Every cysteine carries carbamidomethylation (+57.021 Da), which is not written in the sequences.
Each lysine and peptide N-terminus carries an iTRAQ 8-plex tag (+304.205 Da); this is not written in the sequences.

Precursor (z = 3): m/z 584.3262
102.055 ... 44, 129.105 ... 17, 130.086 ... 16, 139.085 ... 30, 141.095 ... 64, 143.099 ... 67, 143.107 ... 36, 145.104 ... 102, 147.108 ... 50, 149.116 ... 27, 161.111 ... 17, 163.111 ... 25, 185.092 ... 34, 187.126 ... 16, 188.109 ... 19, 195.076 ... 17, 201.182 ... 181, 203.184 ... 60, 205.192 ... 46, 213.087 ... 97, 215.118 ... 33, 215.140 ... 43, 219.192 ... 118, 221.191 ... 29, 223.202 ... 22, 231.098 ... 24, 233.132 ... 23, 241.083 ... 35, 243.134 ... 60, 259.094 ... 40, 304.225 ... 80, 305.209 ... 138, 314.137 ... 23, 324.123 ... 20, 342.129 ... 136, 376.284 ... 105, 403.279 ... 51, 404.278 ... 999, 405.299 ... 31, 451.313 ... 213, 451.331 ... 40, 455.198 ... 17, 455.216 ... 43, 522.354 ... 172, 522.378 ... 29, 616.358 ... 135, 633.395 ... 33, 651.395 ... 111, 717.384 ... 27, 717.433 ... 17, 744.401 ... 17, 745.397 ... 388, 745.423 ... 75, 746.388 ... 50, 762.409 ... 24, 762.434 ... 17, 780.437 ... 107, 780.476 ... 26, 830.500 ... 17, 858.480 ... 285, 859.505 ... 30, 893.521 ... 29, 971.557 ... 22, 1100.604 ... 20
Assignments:
451.313 y1
522.354 y2
651.395 y3
780.437 y4
893.521 y5
404.278 b1
616.358 b3
745.397 b4
858.480 b5
971.557 b6
1100.604 b7
633.395 y3-18
762.434 y4-18
376.284 a1
185.092 internal PD-28
213.087 internal PD
215.140 internal EL-28
243.134 internal EL
342.129 internal PDE
102.055 imm. E
305.209 intact tag
Call: VPDELLEEAK
Certainty: 0.99
Monoisotopic mass: 1749.9974 Da; Precursor error: -23.2 ppm; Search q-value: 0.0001; Observed mass: 1749.957 Da; Order not fixed by the main ion series: P2-D3

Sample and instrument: The biological material was derived from Arachis hypogaea. Sample details: run type: fraction series; material: shell; extract: high-pH reversed-phase peptide fraction; itraq channels: mixed treatment conditions. The protease here was trypsin. Note that the instrument was TripleTOF 5600.